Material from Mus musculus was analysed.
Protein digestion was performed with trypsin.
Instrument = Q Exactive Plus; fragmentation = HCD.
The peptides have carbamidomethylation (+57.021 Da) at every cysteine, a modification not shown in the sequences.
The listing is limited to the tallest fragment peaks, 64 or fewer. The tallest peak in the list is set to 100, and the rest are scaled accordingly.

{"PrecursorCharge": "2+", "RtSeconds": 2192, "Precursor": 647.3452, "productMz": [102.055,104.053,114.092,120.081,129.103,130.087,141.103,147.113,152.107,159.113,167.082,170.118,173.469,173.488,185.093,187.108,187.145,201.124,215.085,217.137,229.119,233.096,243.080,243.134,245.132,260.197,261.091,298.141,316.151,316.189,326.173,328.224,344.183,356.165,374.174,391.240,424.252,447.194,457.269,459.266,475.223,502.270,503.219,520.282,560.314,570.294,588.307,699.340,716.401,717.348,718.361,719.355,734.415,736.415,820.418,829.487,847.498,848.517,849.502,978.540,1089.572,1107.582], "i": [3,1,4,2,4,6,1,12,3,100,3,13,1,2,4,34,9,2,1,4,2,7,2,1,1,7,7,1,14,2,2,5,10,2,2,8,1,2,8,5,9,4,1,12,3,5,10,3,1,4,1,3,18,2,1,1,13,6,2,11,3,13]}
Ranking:
- SVEMLK[hydroxyisobutyryl]EMIK (high)
Formula: C56H100N12O18S2; Precursor mass error: +3.0 ppm; Explained intensity: 83%; Backbone bonds with an ion: 8 of 9; Organism: Mus musculus; Measured neutral mass: 1292.676 Da; Stretches of unproven order: S1-V2
Ion assignments:
a(2)	159.113
b(2)	187.108
y(5)	734.415
b(3)	316.151
y(6)	847.498
y(8)	1107.582
y(4)	520.282
y(1)	147.113
y(7)	978.540
internal-K[hydroxyisobutyryl]E	344.183
internal-EMLK[hydroxyisobutyryl]	588.307
internal-K[hydroxyisobutyryl]EM	475.223
internal-LK[hydroxyisobutyryl]E	457.269
y(3)	391.240
internal-EM	261.091
internal-EM-CO	233.096
y(2)	260.197
y(1)-NH3	130.087
internal-LK[hydroxyisobutyryl]	328.224
internal-MLK[hydroxyisobutyryl]	459.266
y(1)-H2O	129.103
internal-ML-CO	217.137
y(4)-H2O	502.270
y(8)-H2O	1089.572
immonium E	102.055
internal-EML	374.174
internal-VE	229.119
internal-VE-CO	201.124
internal-K[hydroxyisobutyryl]E-H2O	326.173
internal-K[hydroxyisobutyryl]E-CO	316.189
internal-EML-H2O	356.165
b(4)	447.194
internal-EM-H2O	243.080
y(5)-H2O	716.401
y(6)-H2O	829.487
y(6) 2+	424.252
immonium M	104.053
b(3)-H2O	298.141
internal-ML	245.132